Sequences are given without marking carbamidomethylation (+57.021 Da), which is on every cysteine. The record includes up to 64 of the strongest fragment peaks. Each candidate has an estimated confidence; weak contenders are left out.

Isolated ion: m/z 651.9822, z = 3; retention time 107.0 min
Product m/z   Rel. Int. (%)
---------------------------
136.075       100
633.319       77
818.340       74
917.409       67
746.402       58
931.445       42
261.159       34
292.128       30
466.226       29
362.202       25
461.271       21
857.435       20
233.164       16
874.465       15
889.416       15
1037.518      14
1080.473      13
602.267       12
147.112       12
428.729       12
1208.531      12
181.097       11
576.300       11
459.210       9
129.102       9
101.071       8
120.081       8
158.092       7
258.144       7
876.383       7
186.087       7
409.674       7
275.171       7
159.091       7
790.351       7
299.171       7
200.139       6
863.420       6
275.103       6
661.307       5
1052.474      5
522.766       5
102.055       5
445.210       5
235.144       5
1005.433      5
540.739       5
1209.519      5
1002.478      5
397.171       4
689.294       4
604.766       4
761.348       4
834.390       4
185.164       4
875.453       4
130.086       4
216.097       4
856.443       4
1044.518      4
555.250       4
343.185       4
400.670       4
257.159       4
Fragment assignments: Q immonium 101.071, E immonium 102.055, y1-18 129.102, y1-17 130.086, Y immonium 136.075, y1 147.112, W immonium 159.091, internal-SQ 216.097, y2-18 257.159, y2-17 258.144, y2 275.171, internal-YQ 292.128, internal-QLG 299.171, b2 343.185, y3 362.202, b7-18^2 400.670, b7^2 409.674, y8-18^2 428.729, b8^2 459.210, y4 461.271, b9^2 540.739, y5 576.300, b5 602.267, b10^2 604.766, y6 633.319, b11^2 661.307, b6 689.294, y7 746.402, b7 818.340, y8-18 856.443, y8-17 857.435, y8 874.465, a8 889.416, b8 917.409, y9 1037.518, a9 1052.474, b9 1080.473, b10 1208.531
Top candidate: WRSGDSEVYQLGDVSQK
ID confidence: confident, 99%
Close rivals: n/a
Modified residues: none
Chemical formula: C84H128N24O30
Matched intensity: 74%
Source protein: Single-stranded DNA-binding protein, mitochondrial (SSBP1, Q04837)
Position in protein: 65-81
Taxon: Homo sapiens

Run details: The sample under study is from Homo sapiens. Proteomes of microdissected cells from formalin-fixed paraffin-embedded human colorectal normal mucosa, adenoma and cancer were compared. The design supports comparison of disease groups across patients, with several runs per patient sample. Experimental condition: material: colorectal tissue, microdissected cells (FFPE); clinical group: normal mucosa. Fragmentation = HCD.